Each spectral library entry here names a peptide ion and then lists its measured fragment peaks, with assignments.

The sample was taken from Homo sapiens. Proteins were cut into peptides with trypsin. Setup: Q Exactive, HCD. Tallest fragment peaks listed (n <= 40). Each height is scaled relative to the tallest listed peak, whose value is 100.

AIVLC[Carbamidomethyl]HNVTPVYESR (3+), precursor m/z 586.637
120.08 (Intensität 15)
129.10 (Intensität 100)
136.08 (Intensität 15) = imm Y
156.15 (Intensität 65)
157.13 (Intensität 54) = a2
169.13 (Intensität 14)
171.15 (Intensität 38)
174.16 (Intensität 23)
175.12 (Intensität 26) = y1
185.13 (Intensität 31) = b2
185.16 (Intensität 16)
187.07 (Intensität 23)
199.18 (Intensität 15)
203.10 (Intensität 14)
215.14 (Intensität 25)
243.13 (Intensität 22)
262.15 (Intensität 20) = y2
300.16 (Intensität 65)
329.19 (Intensität 30)
349.16 (Intensität 17)
394.22 (Intensität 15)
413.24 (Intensität 16)
440.23 (Intensität 23)
515.30 (Intensität 98)
554.26 (Intensität 24) = y4
558.30 (Intensität 17)
624.29 (Intensität 16)
645.33 (Intensität 73)
656.41 (Intensität 17)
675.33 (Intensität 26)
687.38 (Intensität 22)
715.37 (Intensität 14)
750.38 (Intensität 82) = y6
758.41 (Intensität 76)
816.42 (Intensität 27)
851.42 (Intensität 14) = y7
871.50 (Intensität 19)
929.50 (Intensität 18)
974.47 (Intensität 34)
1064.53 (Intensität 14) = y9
Confidence: near certain

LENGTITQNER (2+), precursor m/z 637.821
172.07 (Intensität 6) = int(NG)
175.12 (Intensität 22) = y1
215.14 (Intensität 67) = a2
226.08 (Intensität 9) = int(EN-H2O)
243.13 (Intensität 47) = b2
244.09 (Intensität 7) = int(EN)
255.11 (Intensität 15) = int(NGT-H2O)
273.12 (Intensität 6) = int(NGT)
366.14 (Intensität 5)
367.12 (Intensität 12)
368.19 (Intensität 7)
384.15 (Intensität 6)
392.20 (Intensität 7)
401.18 (Intensität 6) = y3-NH3
418.21 (Intensität 14) = y3
422.22 (Intensität 11) = y7-H2O 2+
480.21 (Intensität 9)
497.23 (Intensität 8) = b5-H2O
529.24 (Intensität 6) = y4-NH3
529.74 (Intensität 7)
530.24 (Intensität 7)
546.26 (Intensität 22) = y4
606.25 (Intensität 6)
630.28 (Intensität 6) = y5-NH3
647.31 (Intensität 100) = y5
760.39 (Intensität 56) = y6
861.44 (Intensität 28) = y7
900.45 (Intensität 6) = y8-H2O
918.47 (Intensität 47) = y8
920.40 (Intensität 8)
921.41 (Intensität 20)
946.50 (Intensität 5)
947.49 (Intensität 5)
1014.50 (Intensität 11) = y9-H2O
1015.48 (Intensität 14) = y9-NH3
1032.51 (Intensität 85) = y9
1143.55 (Intensität 8) = y10-H2O
1144.52 (Intensität 9) = y10-NH3
1161.55 (Intensität 7) = y10
1172.51 (Intensität 8)
Confidence: near certain